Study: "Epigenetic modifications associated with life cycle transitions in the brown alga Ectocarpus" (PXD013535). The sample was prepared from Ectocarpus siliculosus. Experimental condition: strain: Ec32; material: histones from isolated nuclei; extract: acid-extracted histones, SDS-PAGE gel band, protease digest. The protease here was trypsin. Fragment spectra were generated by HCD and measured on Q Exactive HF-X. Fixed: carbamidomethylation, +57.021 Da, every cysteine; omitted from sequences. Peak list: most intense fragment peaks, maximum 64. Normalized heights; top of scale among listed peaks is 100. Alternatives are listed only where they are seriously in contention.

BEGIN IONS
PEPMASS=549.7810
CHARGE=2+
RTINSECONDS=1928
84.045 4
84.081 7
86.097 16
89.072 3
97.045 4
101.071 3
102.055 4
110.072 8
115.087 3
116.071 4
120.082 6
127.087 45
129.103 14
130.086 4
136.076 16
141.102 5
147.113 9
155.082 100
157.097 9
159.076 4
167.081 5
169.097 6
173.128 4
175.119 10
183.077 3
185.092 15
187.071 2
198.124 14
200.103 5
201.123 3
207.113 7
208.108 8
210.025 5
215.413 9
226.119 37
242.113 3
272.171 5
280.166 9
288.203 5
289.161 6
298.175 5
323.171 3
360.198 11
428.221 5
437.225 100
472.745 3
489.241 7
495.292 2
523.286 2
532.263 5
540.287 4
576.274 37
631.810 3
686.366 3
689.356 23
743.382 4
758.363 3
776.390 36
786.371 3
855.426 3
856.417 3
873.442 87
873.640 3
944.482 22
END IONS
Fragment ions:
175.119  y1 +R
289.161  y3 +GG
360.198  y4 +A
489.241  y5 +E
576.274  y6 +S
689.356  y7 +L
776.390  y8 +S
873.442  y9 +P
437.225  y9²⁺
944.482  y10 +A
472.745  y10²⁺
155.082  b2 +GP
226.119  b3 +A
323.171  b4 +P
523.286  b6 +SL
855.426  y9-H2O
856.417  y9-NH3
428.221  y9-H2O²⁺
208.108  b3-H2O
127.087  a2
198.124  a3
495.292  a6
141.102  int PA-CO
157.097  int PS-CO
167.081  int PS-H2O
169.097  int PA
173.128  int SL-CO
185.092  int PS
201.123  int SL
280.166  int PSL-H2O
298.175  int PSL
84.045  imm E-H2O
86.097  imm L/I
102.055  imm E
Call: GPAPSLSEAGGR
Chance of being right: 99%
Elemental formula: C45H75N15O17
Mass error: +0.8 ppm
Intensity explained: 81%
Backbone bonds with an ion: 9 of 11
From protein: Charged multivesicular body protein 5 (Esi_0090_0068, D8LTZ1)
Precursor neutral mass: 1097.547 Da
Order taken from the database: G1-P2